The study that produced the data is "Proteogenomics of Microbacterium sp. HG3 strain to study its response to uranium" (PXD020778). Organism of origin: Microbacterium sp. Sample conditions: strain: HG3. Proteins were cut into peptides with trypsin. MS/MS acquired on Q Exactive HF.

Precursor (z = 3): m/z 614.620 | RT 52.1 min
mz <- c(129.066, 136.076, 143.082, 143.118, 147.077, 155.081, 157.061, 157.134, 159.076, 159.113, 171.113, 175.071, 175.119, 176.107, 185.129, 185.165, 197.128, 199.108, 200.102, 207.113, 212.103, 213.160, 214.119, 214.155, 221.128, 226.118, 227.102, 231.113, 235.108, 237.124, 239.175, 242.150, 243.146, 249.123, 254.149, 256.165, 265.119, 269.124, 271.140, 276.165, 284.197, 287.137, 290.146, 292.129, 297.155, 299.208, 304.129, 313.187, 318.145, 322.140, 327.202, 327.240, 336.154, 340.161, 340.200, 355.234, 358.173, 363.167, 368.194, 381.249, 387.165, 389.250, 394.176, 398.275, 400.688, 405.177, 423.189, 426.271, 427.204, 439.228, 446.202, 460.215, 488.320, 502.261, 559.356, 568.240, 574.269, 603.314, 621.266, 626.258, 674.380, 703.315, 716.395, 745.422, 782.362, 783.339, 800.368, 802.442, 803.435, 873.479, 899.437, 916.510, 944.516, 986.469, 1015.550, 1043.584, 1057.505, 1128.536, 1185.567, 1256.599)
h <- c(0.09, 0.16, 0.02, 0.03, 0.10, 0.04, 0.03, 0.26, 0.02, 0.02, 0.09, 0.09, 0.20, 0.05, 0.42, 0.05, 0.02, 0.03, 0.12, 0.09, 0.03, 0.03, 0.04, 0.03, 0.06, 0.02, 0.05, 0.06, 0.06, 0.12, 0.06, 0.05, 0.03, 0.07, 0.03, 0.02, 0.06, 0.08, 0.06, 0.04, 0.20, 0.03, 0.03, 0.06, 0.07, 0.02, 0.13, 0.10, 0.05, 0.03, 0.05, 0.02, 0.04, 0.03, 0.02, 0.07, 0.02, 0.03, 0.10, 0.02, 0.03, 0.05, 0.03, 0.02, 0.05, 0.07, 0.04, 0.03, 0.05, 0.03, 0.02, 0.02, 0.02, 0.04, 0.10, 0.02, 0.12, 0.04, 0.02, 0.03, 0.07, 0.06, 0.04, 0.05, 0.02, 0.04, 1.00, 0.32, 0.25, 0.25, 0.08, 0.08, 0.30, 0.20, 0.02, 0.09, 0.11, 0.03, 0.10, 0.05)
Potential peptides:
1. SSFTYAGAASVPEFHDR | secure, 99%
Elemental formula: C82H116N22O27; Theoretical neutral mass: 1840.8380 Da; Intensity explained: 40%; Bond coverage: 15 of 16; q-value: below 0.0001; Order not fixed by the main ion series: none
Annotated peaks:
* 175.119 = y(1)
* 290.146 = y(2)
* 427.204 = y(3)
* 574.269 = y(4)
* 703.315 = y(5)
* 800.368 = y(6)
* 400.688 = y(6)^2
* 899.437 = y(7)
* 986.469 = y(8)
* 1057.505 = y(9)
* 1128.536 = y(10)
* 1185.567 = y(11)
* 1256.599 = y(12)
* 175.071 = b(2)
* 322.140 = b(3)
* 423.189 = b(4)
* 782.362 = y(6)-H2O
* 783.339 = y(6)-NH3
* 157.061 = b(2)-H2O
* 304.129 = b(3)-H2O
* 405.177 = b(4)-H2O
* 568.240 = b(5)-H2O
* 147.077 = a(2)
* 200.102 = internal AGA
* 271.140 = internal AGAA
* 287.137 = internal GAAS
* 292.129 = internal YAG
* 318.145 = internal SFT-H2O
* 336.154 = internal SFT
* 363.167 = internal YAGA
* 626.258 = internal PEFHD
* 136.076 = Imm-Y